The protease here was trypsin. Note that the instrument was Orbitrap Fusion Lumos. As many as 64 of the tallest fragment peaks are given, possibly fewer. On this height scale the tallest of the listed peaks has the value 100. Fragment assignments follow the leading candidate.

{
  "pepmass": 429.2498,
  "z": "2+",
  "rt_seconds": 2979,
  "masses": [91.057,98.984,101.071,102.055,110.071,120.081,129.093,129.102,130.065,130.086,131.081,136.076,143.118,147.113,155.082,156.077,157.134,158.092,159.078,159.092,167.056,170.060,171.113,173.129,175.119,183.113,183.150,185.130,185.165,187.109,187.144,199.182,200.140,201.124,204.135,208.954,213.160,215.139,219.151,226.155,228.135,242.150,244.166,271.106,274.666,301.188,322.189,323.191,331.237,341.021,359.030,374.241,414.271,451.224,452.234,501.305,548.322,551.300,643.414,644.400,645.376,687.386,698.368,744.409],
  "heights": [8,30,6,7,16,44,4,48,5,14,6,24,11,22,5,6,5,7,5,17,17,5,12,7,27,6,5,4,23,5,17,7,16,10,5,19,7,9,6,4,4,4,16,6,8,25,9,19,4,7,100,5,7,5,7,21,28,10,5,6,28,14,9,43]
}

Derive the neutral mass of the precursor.
It comes to 856.485 Da, via (m/z − 1.00728) × 2.

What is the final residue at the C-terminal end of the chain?
Lysine (K)

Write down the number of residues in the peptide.
The peptide is 8 residues long.

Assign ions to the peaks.
129.102 → y1-H2O
744.409 → y7
301.188 → y3
147.113 → y1
501.305 → y5
159.092 → immonium W
244.166 → y2
687.386 → y6
130.086 → y1-NH3
171.113 → b2
143.118 → a2
414.271 → y4
242.150 → y5-H2O++
226.155 → y2-H2O

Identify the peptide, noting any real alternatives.
IGWSIGPK
Match confidence: very strong

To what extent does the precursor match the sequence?
With a calculated m/z of 429.2476, the error comes to +5.1 ppm.